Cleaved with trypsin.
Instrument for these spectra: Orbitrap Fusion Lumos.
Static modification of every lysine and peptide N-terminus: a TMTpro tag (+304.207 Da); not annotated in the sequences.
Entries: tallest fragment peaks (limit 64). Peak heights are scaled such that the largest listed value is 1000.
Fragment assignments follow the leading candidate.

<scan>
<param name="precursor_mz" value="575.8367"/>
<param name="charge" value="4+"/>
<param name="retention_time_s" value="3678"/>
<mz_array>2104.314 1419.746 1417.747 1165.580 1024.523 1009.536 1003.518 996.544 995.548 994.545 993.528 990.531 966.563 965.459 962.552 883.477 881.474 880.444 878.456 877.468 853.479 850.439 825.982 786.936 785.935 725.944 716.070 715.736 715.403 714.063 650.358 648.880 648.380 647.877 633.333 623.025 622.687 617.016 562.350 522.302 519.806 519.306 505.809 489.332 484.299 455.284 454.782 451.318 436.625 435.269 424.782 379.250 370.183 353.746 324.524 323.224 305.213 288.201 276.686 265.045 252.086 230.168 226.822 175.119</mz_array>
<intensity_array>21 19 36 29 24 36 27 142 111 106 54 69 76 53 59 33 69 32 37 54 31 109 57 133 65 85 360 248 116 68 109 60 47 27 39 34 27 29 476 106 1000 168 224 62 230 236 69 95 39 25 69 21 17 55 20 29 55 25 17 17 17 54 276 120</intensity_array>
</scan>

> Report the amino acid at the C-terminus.
R, that is, arginine.

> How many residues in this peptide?
14 residues in total.

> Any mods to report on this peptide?
Negative.

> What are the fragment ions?
175.119 (y1), 288.201 (y2), 305.213 (intact tag), 379.250 (b4³⁺), 435.269 (y3), 484.299 (b7³⁺), 522.302 (y4), 622.687 (b11³⁺), 623.025 (b11³⁺ iso1), 633.333 (y5-NH3), 650.358 (y5), 725.944 (b7²⁺), 825.982 (b9²⁺), 850.439 (y7), 965.459 (y8), 1165.580 (y10)

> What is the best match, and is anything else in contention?
RKLESLDAEQSFIR
Est. probability: 0.99
Next best: n/a

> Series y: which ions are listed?
y1, y2, y3, y4, y5, y7, y8 and y10.